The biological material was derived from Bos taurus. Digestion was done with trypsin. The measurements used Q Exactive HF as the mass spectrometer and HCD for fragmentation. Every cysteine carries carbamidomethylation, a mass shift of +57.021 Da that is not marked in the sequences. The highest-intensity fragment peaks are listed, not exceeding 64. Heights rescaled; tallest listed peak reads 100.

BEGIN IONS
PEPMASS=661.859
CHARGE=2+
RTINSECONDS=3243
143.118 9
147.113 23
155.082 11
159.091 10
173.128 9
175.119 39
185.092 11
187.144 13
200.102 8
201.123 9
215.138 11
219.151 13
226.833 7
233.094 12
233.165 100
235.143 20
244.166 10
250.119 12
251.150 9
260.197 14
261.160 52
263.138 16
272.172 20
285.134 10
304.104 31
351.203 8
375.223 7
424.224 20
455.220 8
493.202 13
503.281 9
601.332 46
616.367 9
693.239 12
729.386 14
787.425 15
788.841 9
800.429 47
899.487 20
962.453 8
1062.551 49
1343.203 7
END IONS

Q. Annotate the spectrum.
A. {"y1+": 175.119, "y5+": 601.332, "y6+": 729.386, "y7+": 800.429, "y8+": 899.487, "y9+": 1062.551, "b2+": 261.160, "b3+": 424.224, "a2+": 233.165, "internal TL-CO": 187.144, "internal AQ": 200.102, "internal TL": 215.138, "internal YV-CO": 235.143, "internal YV": 263.138}

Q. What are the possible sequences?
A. FIYVAQPTLDR
How sure: 99%
Probably mixed in: LFFHCSQYNGNLQDLK [z=3] - y1+ 147.113, y2+ 260.197, y3+ 375.223, y4+ 503.281, y5+ 616.367, y7+ 787.425